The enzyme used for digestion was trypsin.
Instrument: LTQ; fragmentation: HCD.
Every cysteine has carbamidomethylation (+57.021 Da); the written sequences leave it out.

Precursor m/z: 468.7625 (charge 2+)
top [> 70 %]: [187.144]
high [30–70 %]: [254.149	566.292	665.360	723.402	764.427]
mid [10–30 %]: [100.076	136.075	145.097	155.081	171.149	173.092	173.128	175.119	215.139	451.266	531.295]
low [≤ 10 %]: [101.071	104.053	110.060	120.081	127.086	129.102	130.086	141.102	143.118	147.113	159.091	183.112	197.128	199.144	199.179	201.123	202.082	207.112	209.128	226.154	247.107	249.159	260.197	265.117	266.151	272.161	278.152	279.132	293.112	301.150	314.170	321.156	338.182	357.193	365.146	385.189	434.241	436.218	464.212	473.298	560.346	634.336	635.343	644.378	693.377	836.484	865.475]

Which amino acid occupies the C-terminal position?
Residue: arginine (R).

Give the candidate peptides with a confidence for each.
{"ATVVDLYR": "99%"}

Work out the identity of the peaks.
665.360 (y5+), 566.292 (y4+), 764.427 (y6+), 254.149 (b3-H2O+), 451.266 (y3+), 145.097 (a2+), 173.092 (b2+), 136.075 (immonium Y), 175.119 (y1+), 173.128 (TV-CO internal), 171.149 (VV-CO internal), 155.081 (b2-H2O+), 201.123 (TV internal), 434.241 (y3-NH3+), 199.144 (VV internal), 338.182 (y2+), 321.156 (y2-NH3+), 183.112 (TV-H2O internal), 272.161 (b3+), 314.170 (VVD internal), 865.475 (y7+)

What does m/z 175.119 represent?
The signal at m/z 175.119 corresponds to y1+, namely the last residue (R), charge 1+.

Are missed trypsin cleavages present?
There are none.

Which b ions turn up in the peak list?
b2 and b3.

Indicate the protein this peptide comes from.
Myrosinase 2 (TGG2, Q9C5C2), residues 265 to 272 (not unique: other genes encoding it, 4).